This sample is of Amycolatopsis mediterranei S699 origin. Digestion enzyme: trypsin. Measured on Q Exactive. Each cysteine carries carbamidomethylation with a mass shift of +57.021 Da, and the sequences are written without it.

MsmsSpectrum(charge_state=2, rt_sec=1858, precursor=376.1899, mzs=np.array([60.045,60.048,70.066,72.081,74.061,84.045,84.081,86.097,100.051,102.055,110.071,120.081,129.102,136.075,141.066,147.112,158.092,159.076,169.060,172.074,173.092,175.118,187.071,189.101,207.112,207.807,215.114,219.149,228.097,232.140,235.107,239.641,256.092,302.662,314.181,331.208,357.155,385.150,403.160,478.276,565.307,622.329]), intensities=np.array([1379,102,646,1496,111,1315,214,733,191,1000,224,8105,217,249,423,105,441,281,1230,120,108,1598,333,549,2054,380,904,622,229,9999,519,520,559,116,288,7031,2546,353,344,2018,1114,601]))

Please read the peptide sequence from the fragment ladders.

For the precursor at m/z 376.1899 in charge state 2+, the neutral mass is 750.365 Da.

The y ladder begins at 19.018 (water plus a proton) and is read from the C-terminus:
y1 175.118: +156.100 = R
y2 232.140: +57.022 = G
y3 331.208: +99.068 = V
y4 478.276: +147.068 = F
y5 565.307: +87.031 = S
y6 622.329: +57.022 = G
Last y ion to whole peptide (MH+): 129.04 = E

The peptide assignment is EGSFVGR, for which the calculated mass is 750.366 Da.

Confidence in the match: 99%
What each peak is: [(60.045, "S immonium"), (72.081, "V immonium"), (84.045, "E-H2O immonium"), (102.055, "a1"), (120.081, "F immonium"), (158.092, "y1-NH3"), (159.076, "a2"), (169.060, "b2-H2O"), (175.118, "y1"), (187.071, "b2"), (207.112, "internal-SF-CO"), (215.114, "y2-NH3"), (232.140, "y2"), (235.107, "internal-SF"), (239.641, "y4++"), (256.092, "b3-H2O"), (302.662, "y6-H2O++"), (314.181, "y3-NH3"), (331.208, "y3"), (403.160, "b4-H2O"), (478.276, "y4"), (565.307, "y5"), (622.329, "y6")]